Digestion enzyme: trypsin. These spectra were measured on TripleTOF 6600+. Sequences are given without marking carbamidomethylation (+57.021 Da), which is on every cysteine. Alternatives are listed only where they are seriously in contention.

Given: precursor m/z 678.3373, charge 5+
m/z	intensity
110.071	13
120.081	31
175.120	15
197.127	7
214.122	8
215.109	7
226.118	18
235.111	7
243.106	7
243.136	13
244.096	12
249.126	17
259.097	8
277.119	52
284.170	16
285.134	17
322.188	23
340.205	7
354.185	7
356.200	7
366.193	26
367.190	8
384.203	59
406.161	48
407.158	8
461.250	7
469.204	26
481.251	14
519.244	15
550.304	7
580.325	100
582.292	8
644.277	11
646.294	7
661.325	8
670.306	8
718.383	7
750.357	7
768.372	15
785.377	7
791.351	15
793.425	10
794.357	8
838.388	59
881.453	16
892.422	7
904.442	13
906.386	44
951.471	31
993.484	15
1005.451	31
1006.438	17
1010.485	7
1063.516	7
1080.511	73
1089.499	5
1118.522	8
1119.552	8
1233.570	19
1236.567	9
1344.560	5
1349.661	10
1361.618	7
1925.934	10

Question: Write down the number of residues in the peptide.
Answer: A total of 28 residues.

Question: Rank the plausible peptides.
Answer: HFVPVVNQIEYHPQLPQQDLVDFCAEHK
Assignment confidence: 0.99

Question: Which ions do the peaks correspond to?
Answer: 110.071: imm. H; 120.081: imm. F; 284.170: y2; 285.134: b2; 340.205: b6(2+); 366.193: b3-H2O; 384.203: b3; 461.250: b8(2+); 469.204: PQQD internal; 481.251: b4; 580.325: b5; 582.292: PQQDL internal; 644.277: y5; 785.377: y19(3+); 791.351: y6; 793.425: b7; 906.386: y7; 1005.451: y8; 1118.522: y9; 1233.570: y10; 1361.618: y11
Likely co-fragmented peptide: FEELCQDLFR (2+), giving 175.120: y1; 277.119: b2; 322.188: y2; 406.161: b3; 519.244: b4; 838.388: y6; 951.471: y7; 1080.511: y8